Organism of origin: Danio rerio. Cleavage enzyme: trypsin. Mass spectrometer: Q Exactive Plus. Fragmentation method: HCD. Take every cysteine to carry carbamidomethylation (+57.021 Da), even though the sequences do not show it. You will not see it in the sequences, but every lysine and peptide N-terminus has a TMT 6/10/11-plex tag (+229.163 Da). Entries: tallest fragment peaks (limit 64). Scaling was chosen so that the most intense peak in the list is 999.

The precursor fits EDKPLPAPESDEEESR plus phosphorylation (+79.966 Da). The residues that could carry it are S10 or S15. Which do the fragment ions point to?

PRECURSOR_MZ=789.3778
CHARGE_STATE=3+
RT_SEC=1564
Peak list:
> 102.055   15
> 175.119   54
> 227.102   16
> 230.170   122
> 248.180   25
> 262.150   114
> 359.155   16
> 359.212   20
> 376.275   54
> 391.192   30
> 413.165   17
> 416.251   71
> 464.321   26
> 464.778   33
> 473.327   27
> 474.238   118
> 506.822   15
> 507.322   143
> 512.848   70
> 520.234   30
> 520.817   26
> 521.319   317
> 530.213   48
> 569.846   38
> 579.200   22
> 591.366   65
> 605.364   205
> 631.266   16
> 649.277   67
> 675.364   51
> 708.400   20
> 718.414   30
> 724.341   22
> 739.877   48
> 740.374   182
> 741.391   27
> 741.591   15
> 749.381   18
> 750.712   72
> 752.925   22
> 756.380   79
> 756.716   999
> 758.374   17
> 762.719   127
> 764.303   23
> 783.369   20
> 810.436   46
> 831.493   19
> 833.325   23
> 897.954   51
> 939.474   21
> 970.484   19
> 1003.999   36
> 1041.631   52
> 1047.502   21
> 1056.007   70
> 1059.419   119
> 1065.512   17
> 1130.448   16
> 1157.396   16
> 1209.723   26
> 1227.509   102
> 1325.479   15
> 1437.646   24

The peptide is EDKPLPAPES[Phospho]DEEESR, with the modification on S10. The ion evidence from y2 at 262.150, y4 at 520.234 and y5 at 649.277 matches a modified S10 and not a modification on S15.

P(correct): 0.99
Fragment assignments: 756.72 p-H3PO4 3+; 521.32 b5 2+; 605.36 b7 2+; 230.17 whole tag; 1059.42 y9-H3PO4; 474.24 b2; 262.15 y2; 1227.51 y11-H3PO4; 416.25 b3 2+; 649.28 y5; 175.12 y1; 1041.63 b5; 897.95 y14-H3PO4 2+; 530.21 y9-H3PO4 2+; 810.44 b11-H3PO4 2+; 569.85 b6 2+; 1004.00 b14-H3PO4 2+; 464.78 b4 2+; 520.23 y4; 718.41 b9 2+; 391.19 y3; 1209.72 b7; 1437.65 y13-H3PO4; 764.30 y6; 833.33 y7-H3PO4; 752.93 b10-H3PO4 2+; 579.20 y9 2+; 939.47 b13-H3PO4 2+; 783.37 p-H2O 3+; 359.21 b1; 831.49 b3; 1157.40 y9; 227.10 internal PE; 1130.45 y10-H3PO4; 631.27 y5-H2O; 102.06 imm. E; 1325.48 y11